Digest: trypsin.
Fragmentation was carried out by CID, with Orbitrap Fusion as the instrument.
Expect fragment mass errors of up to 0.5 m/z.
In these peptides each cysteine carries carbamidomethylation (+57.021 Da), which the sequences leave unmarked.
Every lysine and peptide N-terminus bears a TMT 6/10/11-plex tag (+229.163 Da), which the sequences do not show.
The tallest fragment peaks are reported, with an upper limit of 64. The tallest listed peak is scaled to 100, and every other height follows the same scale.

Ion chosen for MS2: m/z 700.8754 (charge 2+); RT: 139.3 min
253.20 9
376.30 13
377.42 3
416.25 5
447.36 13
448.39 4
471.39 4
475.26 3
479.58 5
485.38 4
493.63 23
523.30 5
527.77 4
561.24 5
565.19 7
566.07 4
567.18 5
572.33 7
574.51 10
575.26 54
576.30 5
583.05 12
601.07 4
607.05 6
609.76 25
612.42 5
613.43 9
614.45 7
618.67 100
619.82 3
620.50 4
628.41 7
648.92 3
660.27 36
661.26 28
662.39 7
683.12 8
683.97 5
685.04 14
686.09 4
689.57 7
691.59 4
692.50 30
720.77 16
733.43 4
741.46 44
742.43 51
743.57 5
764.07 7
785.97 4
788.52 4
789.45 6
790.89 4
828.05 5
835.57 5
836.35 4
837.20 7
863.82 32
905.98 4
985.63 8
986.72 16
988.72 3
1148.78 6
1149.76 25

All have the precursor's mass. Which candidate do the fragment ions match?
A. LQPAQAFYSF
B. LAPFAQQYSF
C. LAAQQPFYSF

Option C. b and y ions matched: 5 for A, 5 for B and 9 for C.

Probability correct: 0.98
Interpreted peaks:
- 253.20: y2
- 416.25: y3
- 660.27: y5
- 788.52: y6
- 485.38: b3
- 613.43: b4
- 741.46: b5
- 985.63: b7
- 1148.78: b8